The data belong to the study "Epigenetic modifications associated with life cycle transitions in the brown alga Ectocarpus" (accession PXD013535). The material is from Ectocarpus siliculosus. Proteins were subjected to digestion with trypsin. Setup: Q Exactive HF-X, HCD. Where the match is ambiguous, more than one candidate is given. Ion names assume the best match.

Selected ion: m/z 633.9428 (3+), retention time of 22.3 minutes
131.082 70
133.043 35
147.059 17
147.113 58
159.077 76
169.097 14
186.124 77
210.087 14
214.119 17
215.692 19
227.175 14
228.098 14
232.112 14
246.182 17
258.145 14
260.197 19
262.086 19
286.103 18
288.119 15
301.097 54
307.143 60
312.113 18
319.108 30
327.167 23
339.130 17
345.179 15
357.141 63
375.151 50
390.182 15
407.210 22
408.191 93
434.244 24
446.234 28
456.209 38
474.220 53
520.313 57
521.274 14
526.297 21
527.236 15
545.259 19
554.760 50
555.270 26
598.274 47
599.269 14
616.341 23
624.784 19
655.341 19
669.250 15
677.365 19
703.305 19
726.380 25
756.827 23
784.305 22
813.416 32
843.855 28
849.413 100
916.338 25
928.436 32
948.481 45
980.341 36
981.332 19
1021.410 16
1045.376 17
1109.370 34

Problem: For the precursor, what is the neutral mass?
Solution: The value is 1898.807 Da, the product of (m/z − 1.00728) and 3.

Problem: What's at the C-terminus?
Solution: Lysine, K.

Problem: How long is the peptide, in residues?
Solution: Number of residues: 17.

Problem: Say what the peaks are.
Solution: 147.113 = y1 | 260.197 = y2 | 526.297 = y4 | 655.341 = y5 | 726.380 = y6 | 813.416 = y7 | 407.210 = y7++ | 928.436 = y8 | 756.827 = y14++ | 843.855 = y15++ | 214.119 = b2 | 784.305 = b7 | 456.209 = y8-NH3++ | 186.124 = a2 | 288.119 = int SAE | 375.151 = int TDSA

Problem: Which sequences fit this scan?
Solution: {"NVC(+71.04)HGSDSTDSAEHEIK": "90%"}

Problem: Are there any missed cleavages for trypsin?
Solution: No missed sites.

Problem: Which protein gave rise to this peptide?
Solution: nucleoside-diphosphate kinase (Esi_0039_0135, D7G016), residues 106 to 122.

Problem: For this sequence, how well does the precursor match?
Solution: Error in ppm: +0.1 (calculated m/z 633.9428).

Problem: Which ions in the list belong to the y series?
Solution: y1, y2, y4, y5, y6, y7, y8, y14 and y15.